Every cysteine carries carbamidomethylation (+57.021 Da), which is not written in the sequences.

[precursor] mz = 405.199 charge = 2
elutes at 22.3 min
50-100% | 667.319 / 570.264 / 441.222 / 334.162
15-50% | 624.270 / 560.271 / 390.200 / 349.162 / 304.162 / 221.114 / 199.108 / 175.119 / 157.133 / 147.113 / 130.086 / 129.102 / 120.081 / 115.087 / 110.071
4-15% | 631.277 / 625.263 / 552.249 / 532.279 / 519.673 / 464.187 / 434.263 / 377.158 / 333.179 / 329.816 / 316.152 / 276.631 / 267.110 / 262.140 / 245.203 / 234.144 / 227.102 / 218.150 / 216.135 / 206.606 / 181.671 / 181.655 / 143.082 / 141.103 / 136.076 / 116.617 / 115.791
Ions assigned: 175.12 [y1] | 304.16 [y2] | 441.22 [y3] | 570.26 [y4] | 667.32 [y5] | 334.16 [y5++] | 143.08 [b2] | 552.25 [y4-H2O] | 276.63 [y4-H2O++] | 115.09 [a2] | 199.11 [int. PE-CO] | 227.10 [int. PE] | 267.11 [int. EH] | 110.07 [imm. H]
Peptide: AAPEHER (confidence 99%)
Mods: none; Intensity explained: 54%; Bonds covered: 5 of 6; Species: Mycobacterium tuberculosis; Termini: one end was not made by the enzyme

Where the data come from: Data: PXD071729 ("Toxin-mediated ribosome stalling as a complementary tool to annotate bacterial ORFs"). The biological material was derived from Mycobacterium tuberculosis H37Rv. The sample was digested using trypsin. Analysis was carried out on Orbitrap Eclipse.